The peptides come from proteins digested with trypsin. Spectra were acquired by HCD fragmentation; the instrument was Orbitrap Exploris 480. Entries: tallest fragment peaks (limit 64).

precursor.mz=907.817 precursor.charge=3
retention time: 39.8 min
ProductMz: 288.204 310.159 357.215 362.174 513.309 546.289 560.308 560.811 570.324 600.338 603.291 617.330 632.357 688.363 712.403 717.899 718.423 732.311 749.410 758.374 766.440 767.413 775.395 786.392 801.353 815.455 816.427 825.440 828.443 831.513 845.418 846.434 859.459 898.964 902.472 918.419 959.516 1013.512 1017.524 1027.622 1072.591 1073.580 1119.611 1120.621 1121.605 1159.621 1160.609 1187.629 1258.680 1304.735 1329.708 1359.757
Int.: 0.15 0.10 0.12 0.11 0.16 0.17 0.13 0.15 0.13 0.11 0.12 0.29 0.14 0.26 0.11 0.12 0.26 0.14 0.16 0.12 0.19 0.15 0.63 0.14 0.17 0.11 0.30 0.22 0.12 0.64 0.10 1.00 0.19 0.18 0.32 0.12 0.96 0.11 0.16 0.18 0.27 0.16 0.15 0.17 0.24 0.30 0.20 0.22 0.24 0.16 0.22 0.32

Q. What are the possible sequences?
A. APHLTVVIPVYNEESIIASAAEELR
Match probability: 99%

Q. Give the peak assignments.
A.
846.434 → y8
959.516 → y9
831.513 → b8
775.395 → y7
1159.621 → y11
816.427 → b15-H2O(2+)
617.330 → y5
1072.591 → y10
718.423 → b7
688.363 → y6
825.440 → b15(2+)
1027.622 → b10
546.289 → y4
1304.735 → b12
288.204 → y2
758.374 → y7-NH3

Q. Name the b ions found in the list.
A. b7, b8, b10, b12 and b15.

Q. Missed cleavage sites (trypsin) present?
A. No missed sites.

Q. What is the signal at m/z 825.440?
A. mz=825.440; ion=b15(2+); description=the first 15 residues (APHLTVVIPVYNEES), charge 2+

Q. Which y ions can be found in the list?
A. y2, y4, y5, y6, y7, y8, y9, y10 and y11.